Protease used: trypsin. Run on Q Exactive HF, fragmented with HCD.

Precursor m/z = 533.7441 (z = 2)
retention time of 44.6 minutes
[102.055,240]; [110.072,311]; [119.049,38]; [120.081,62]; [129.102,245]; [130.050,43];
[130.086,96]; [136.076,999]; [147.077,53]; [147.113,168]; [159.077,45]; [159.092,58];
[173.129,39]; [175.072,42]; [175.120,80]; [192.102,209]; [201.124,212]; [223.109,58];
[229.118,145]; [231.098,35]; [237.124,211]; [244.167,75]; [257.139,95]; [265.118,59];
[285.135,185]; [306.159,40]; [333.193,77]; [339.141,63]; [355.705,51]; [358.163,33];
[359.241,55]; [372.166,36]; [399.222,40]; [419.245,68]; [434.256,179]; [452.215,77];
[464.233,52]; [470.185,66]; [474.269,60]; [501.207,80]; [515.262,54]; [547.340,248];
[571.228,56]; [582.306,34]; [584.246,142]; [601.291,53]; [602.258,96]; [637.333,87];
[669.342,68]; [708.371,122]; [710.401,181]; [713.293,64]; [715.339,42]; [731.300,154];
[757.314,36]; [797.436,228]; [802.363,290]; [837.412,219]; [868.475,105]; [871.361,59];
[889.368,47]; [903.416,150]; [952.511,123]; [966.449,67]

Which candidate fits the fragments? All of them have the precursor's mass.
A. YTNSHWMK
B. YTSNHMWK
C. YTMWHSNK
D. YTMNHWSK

Choose B, YTSNHMWK.

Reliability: near certain
Explained peaks:
110.072 → imm. H
129.102 → y1-H2O
130.086 → y1-NH3
136.076 → imm. Y
147.113 → y1
159.092 → imm. W
237.124 → a2
265.118 → b2
333.193 → y2
339.141 → int SNH
452.215 → y7++
464.233 → y3
470.185 → int SNHM
601.291 → y4
715.339 → y5
802.363 → y6
903.416 → y7